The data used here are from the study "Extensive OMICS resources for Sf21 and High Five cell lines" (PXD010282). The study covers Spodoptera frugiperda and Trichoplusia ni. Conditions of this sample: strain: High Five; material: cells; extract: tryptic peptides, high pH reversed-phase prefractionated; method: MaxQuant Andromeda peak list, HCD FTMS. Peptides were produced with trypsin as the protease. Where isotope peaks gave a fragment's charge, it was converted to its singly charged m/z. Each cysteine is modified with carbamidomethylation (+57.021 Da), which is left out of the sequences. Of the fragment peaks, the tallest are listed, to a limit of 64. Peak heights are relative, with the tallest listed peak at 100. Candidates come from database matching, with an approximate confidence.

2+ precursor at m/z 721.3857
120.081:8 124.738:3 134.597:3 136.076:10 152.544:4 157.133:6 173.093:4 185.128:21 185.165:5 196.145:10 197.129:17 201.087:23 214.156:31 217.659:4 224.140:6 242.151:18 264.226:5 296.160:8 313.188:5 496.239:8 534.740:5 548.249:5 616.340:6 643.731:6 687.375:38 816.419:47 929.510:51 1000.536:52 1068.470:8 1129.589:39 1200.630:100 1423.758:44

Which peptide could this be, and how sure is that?
QLAEALEALQAER
Conf.: 99%

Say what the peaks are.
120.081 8 ?
124.738 3 ?
134.597 3 ?
136.076 10 ?
152.544 4 ?
157.133 6 int. LA-CO
173.093 4 int. AE-CO
185.128 21 int. LA
185.165 5 ?
196.145 10 ?
197.129 17 ?
201.087 23 int. AE
214.156 31 a2
217.659 4 ?
224.140 6 b2-H2O
242.151 18 b2
264.226 5 ?
296.160 8 b3-NH3
313.188 5 b3
496.239 8 b5-NH3
534.740 5 ?
548.249 5 ?
616.340 6 y5
643.731 6 ?
687.375 38 y6
816.419 47 y7
929.510 51 y8
1000.536 52 y9
1068.470 8 ?
1129.589 39 y10
1200.630 100 y11
1423.758 44 ?